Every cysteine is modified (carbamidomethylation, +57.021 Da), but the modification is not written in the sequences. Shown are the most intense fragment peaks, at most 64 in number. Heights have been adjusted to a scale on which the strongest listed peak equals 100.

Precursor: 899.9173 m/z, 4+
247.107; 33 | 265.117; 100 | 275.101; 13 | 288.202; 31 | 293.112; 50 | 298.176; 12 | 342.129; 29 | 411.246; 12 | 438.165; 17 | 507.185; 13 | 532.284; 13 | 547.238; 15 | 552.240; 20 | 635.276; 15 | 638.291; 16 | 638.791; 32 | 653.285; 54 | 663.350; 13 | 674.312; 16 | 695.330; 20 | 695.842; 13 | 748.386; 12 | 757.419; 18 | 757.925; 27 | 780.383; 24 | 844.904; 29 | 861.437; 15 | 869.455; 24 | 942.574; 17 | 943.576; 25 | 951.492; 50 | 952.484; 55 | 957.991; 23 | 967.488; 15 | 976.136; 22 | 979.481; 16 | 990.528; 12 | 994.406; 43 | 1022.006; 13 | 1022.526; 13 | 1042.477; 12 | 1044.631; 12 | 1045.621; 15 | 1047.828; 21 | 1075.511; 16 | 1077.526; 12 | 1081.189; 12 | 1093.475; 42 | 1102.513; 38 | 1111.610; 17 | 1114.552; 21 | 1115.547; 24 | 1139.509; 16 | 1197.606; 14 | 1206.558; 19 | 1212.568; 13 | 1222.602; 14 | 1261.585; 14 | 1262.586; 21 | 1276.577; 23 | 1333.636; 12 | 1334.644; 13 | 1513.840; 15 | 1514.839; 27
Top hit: EYYSEADASHCIQQILEAVLHCHQM[Oxidation]GVVHR (strong)
Modifications: oxidation on M25 | Molecular formula: C153H234N46O49S3 | Calculated mass: 3595.6395 Da | Precursor mass error: +0.2 ppm | Matched intensity: 34% | Neutral mass: 3595.640 Da | Stretches of unproven order: E1-Y2, S4-A8, S9-H10, C11-Q13, A18-V19, H23-V27, V28-R30
Interpreted peaks:
265.117 a2
275.101 b2-H2O
293.112 b2
411.246 y3
438.165 b3-H2O
638.791 y10(2+)
695.330 y11(2+)
748.386 y13-CH4SO(2+)
780.383 y13(2+)
844.904 y14(2+)
957.991 y16(2+)
979.481 y8
1022.006 y17(2+)
1047.828 y27(3+)
1075.511 y9-CH4SO
1077.526 y18-NH3(2+)
1139.509 y9
1212.568 y10-CH4SO
1222.602 y20(2+)
1276.577 y10
1334.644 y22(2+)

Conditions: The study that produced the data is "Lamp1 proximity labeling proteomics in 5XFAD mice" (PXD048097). Organism: Mus musculus. Conditions of this sample: treatment: proximity labeling with Lamp1 bait. Protease: trypsin. MS/MS on Q Exactive, fragmentation by HCD.